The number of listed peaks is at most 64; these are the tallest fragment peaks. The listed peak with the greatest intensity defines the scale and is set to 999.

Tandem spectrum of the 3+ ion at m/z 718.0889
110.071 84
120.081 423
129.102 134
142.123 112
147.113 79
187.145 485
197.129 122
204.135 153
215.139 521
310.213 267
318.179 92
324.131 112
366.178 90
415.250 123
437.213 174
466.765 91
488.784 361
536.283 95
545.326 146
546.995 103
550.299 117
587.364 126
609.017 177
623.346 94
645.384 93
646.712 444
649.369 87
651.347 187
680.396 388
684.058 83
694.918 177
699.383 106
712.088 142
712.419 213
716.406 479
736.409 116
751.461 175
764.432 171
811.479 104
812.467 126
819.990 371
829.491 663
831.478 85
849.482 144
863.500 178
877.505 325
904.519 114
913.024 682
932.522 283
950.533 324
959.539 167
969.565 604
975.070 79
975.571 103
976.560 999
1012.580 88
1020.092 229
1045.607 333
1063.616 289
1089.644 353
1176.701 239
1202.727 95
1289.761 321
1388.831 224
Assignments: 147.11 is y1 +K | 204.14 is y2 +G | 318.18 is y3 +N | 587.36 is y5 +RL | 716.41 is y6 +E | 829.49 is y7 +I | 415.25 is y7^2+ | 976.56 is y8 +F | 488.78 is y8^2+ | 1089.64 is y9 +L | 545.33 is y9^2+ | 1202.73 is y10 +L | 1289.76 is y11 +S | 645.38 is y11^2+ | 1388.83 is y12 +V | 694.92 is y12^2+ | 751.46 is y13^2+ +L | 819.99 is y14^2+ +H | 877.51 is y15^2+ +D | 913.02 is y16^2+ +A | 609.02 is y16^3+ | 969.57 is y17^2+ +I | 646.71 is y17^3+ | 1020.09 is y18^2+ +T | 680.40 is y18^3+ | 215.14 is b2 +LT | 651.35 is b6 | 764.43 is b7 +L | 863.50 is b8 +V | 950.53 is b9 +S | 1063.62 is b10 +L | 1176.70 is b11 +L | 975.07 is b17^2+ | 129.10 is y1-18 | 699.38 is y6-17 | 811.48 is y7-18 | 812.47 is y7-17 | 959.54 is y8-17 | 197.13 is b2-18 | 310.21 is b3-18 | 932.52 is b9-18 | 466.77 is b9-18^2+ | 1045.61 is b10-18 | 187.15 is a2 | 712.09 is precursor-18^3+ | 712.42 is precursor-17^3+ | 324.13 is internal ADH | 366.18 is internal DHL | 437.21 is internal IADH | 110.07 is immonium H | 120.08 is immonium F | 975.57 is b17^2+ M+1
Rank 1: LTIADHLVSLLFIERLNGK (prob. 99%)
Modifications: none | Elemental formula: C99H166N26O27 | Monoisotopic mass: 2151.2416 Da | Precursor error: +1.5 ppm | Bond coverage: 17 of 18 | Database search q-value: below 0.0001 | Species: Methanococcus maripaludis | Neutral mass: 2151.245 Da | Residues whose order the peaks leave open: R15-L16

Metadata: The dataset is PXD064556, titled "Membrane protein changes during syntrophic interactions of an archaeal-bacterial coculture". The study's record names Nitratidesulfovibrio vulgaris str. Hildenborough and Methanococcus maripaludis S2. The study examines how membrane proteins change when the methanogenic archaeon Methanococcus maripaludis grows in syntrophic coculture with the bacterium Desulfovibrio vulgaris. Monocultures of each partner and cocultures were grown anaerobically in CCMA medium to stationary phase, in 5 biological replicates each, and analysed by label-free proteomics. Proteolytic enzyme: trypsin. MS2 spectra: HCD, acquired on Orbitrap Exploris 480.